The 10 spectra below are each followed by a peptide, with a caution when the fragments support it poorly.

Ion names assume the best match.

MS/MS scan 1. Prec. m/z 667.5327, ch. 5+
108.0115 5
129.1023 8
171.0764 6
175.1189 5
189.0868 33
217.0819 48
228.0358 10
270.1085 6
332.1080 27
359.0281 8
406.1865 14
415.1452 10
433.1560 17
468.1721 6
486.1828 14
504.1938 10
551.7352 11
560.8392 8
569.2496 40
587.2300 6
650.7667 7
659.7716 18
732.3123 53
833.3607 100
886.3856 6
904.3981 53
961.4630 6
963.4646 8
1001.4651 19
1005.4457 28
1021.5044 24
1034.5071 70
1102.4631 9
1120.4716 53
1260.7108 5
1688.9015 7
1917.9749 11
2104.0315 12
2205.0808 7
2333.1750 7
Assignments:
* 1001.4651 = y10+
* 2104.0315 = b19+
* 1917.9749 = b17+
* 2205.0808 = b20+
* 1688.9015 = b14+
* 2333.1750 = b21+
* 1260.7108 = b10+
* 175.1189 = y1+
Candidates, best first:
1. RPFRPRPPQQPTTEGGDGETKPSQGPTDGSR | very likely
Theoretical neutral mass: 3332.6246 Da; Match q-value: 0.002; Organism: Mus musculus; Order taken from the database: R1-Q10, P11-E14, G15-D17, G18-E19, P22-S30

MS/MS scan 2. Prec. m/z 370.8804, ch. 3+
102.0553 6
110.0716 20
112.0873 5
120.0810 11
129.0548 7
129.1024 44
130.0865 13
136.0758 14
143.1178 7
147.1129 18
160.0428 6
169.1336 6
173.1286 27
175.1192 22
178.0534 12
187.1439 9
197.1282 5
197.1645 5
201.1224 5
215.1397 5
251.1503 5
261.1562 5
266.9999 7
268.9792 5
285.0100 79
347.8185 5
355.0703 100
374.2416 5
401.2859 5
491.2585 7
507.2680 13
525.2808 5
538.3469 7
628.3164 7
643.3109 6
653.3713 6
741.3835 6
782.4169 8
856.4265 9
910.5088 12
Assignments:
* 173.1286 = a2+
* 175.1192 = y1+
* 110.0716 = imm(H)
* 910.5088 = y7+
* 782.4169 = y6+
* 538.3469 = y4+
* 102.0553 = imm(E)
* 653.3713 = y5+
* 112.0873 = imm(R-NH3)
* 401.2859 = y3+
* 201.1224 = b2+
Candidates, best first:
1. SIKEDHLLR | very likely
Theoretical neutral mass: 1109.6193 Da; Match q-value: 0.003; Order taken from the database: S1-I2

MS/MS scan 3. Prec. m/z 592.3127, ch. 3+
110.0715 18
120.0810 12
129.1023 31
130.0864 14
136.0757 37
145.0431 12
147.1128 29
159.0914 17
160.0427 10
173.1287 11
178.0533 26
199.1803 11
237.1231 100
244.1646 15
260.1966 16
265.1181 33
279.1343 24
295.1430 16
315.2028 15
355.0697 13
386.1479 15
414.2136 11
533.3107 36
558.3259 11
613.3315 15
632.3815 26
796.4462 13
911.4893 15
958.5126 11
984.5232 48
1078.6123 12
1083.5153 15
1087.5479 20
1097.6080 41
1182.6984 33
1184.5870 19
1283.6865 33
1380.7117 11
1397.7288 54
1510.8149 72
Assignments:
* 237.1231 = a2+
* 1510.8149 = y13+
* 1397.7288 = y12+
* 984.5232 = y9+
* 1097.6080 = y10+
* 136.0757 = imm(Y)
* 1283.6865 = y11+
* 265.1181 = b2+
* 129.1023 = y1-H2O+
* 147.1128 = y1+
* 159.0914 = imm(W)
* 244.1646 = y2+
* 613.3315 = y6+
* 130.0864 = y1-NH3+
* 414.2136 = internal LNW
* 1380.7117 = y12-NH3+
Candidates, best first:
1. TYLNWLSQRPGQSPK | likely

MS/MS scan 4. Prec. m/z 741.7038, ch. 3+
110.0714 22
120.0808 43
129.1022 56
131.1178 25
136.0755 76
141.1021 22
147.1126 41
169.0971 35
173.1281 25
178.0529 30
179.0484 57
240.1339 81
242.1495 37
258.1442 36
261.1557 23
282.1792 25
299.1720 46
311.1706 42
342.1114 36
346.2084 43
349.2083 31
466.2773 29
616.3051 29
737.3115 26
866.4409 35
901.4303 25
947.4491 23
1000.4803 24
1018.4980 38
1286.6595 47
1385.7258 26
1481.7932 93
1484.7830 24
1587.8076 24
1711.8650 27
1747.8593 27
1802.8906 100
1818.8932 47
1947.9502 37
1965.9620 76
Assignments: none
Candidates, best first: unidentified

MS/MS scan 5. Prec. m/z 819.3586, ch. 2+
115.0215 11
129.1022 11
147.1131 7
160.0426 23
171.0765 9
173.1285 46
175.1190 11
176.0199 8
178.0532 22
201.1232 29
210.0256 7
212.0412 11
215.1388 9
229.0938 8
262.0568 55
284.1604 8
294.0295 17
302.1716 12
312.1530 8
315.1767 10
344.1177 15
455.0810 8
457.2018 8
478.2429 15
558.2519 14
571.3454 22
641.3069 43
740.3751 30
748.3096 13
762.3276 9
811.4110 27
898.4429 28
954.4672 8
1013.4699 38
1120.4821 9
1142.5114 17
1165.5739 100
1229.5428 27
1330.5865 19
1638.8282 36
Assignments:
* 173.1285 = a2+
* 201.1232 = b2+
* 302.1716 = b3+
* 175.1190 = y1+
* 1120.4821 = y9+
* 762.3276 = y5+
* 284.1604 = b3-H2O+
Candidates, best first:
1. SLTSEDSGVYYC[Carbamidomethyl]TR | toss-up

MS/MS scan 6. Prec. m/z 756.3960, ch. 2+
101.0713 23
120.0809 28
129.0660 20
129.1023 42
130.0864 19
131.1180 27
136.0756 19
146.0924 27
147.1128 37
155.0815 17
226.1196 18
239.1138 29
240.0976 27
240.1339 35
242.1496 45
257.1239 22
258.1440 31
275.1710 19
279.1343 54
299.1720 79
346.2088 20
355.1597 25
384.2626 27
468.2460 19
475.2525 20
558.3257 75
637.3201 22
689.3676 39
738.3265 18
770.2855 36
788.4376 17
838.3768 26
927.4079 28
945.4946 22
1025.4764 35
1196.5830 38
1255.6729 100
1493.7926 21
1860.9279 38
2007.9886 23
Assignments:
* 1255.6729 = y13+
* 558.3257 = y6+
* 129.1023 = y1-H2O+
* 689.3676 = y7+
* 147.1128 = y1+
* 240.1339 = internal ASV-H2O
* 258.1440 = internal ASV
* 239.1138 = b2-H2O+
* 240.0976 = b2-NH3+
* 355.1597 = internal PGAE
* 101.0713 = a1+
* 257.1239 = b2+
* 130.0864 = y1-NH3+
* 468.2460 = internal PGAEL
* 226.1196 = internal PGA
* 788.4376 = y8+
Candidates, best first:
1. QQPGAELVMPGASVK | very likely
Theoretical neutral mass: 1510.7814 Da; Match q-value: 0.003; Organism: Mus musculus; Order taken from the database: P3-L7, P10-V14

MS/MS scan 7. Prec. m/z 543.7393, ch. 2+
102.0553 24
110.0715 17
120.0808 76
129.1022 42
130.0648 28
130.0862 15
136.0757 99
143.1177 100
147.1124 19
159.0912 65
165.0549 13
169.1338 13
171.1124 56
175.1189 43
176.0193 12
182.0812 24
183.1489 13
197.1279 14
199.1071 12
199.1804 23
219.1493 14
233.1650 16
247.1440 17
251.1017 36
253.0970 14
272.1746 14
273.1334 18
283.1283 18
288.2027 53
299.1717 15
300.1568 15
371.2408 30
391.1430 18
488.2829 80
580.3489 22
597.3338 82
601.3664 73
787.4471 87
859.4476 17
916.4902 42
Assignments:
* 136.0757 = imm(Y)
* 159.0912 = imm(W)
* 182.0812 = y1+
* 391.1430 = b3+
* 283.1283 = y2+
Candidates, best first:
1. WM[Oxidation]GWINTY | long shot
2. W[Oxidation]MGWINTY | long shot

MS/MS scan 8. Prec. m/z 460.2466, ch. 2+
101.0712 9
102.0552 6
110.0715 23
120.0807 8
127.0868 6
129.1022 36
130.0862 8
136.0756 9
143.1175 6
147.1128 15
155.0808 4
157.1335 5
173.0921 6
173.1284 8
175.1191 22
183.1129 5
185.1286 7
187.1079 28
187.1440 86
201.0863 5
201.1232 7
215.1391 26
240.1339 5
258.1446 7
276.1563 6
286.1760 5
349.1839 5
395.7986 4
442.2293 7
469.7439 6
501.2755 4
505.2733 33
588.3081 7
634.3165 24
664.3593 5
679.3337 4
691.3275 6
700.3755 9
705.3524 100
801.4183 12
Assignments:
* 705.3524 = y6+
* 187.1440 = a2+
* 129.1022 = y1-H2O+
* 215.1391 = b2+
* 634.3165 = y5+
* 147.1128 = y1+
* 801.4183 = y7-NH3+
* 130.0862 = y1-NH3+
* 258.1446 = y2-H2O+
* 185.1286 = internal LA
* 173.0921 = internal AT
* 276.1563 = y2+
* 286.1760 = b3+
* 201.0863 = internal AT[Formyl]
* 157.1335 = internal LA-CO
* 155.0808 = internal AT-H2O
Candidates, best first:
1. TLATWAT[Formyl]K | toss-up
2. TLAT[Formyl]WATK | long shot
Organism: Mus musculus

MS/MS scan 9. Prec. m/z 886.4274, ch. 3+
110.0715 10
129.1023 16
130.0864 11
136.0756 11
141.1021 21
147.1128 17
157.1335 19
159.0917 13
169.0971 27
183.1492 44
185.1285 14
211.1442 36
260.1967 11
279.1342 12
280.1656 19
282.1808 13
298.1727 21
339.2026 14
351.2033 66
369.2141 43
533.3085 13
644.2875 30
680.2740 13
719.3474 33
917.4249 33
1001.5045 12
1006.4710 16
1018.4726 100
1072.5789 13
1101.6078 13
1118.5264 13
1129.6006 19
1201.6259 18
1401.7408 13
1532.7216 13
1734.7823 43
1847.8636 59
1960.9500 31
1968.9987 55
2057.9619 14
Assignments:
* 1968.9987 = y19+
* 157.1335 = a2+
* 1201.6259 = y11+
* 185.1285 = b2+
* 1401.7408 = y13+
* 1072.5789 = y10+
Candidates, best first:
1. ALEEDEPQGGEVSLEAAGDNLVEKR via the M+2 peak | toss-up
2. ALEEDEPQ[Deamidated]GGEVSLEAAGDNLVEKR via the M+1 peak | long shot

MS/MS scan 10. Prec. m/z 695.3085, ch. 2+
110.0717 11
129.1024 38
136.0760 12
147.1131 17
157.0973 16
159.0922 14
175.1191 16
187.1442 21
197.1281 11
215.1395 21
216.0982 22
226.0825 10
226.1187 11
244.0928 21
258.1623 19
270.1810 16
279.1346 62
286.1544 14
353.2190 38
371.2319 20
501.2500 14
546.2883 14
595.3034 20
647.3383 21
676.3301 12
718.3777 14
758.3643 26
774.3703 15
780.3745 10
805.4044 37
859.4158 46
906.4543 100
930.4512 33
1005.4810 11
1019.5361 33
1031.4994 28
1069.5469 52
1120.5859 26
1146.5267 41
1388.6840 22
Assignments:
* 859.4158 = y6+
* 1146.5267 = y9+
* 930.4512 = y7+
* 1031.4994 = y8+
* 758.3643 = y5+
* 216.0982 = a2+
* 244.0928 = b2+
* 595.3034 = y4+
* 175.1191 = y1+
* 136.0760 = imm(Y)
* 226.0825 = b2-H2O+
Candidates, best first:
1. NEDTATYFC[Propionamide]VR | likely

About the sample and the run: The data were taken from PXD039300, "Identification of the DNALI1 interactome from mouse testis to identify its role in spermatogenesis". Sample source (organism): Mus musculus. Testis lysate immunoprecipitated with anti-DNALI1 antibody and protein A/G beads; eluates acetone-precipitated, trypsin-digested; nanoLC on C18 PepMap 25 cm column, 53 min gradient, Orbitrap Fusion, HCD data-dependent acquisition. Digested with trypsin. Processing: isotope clusters collapsed and converted to charge 1; other peaks left as measured.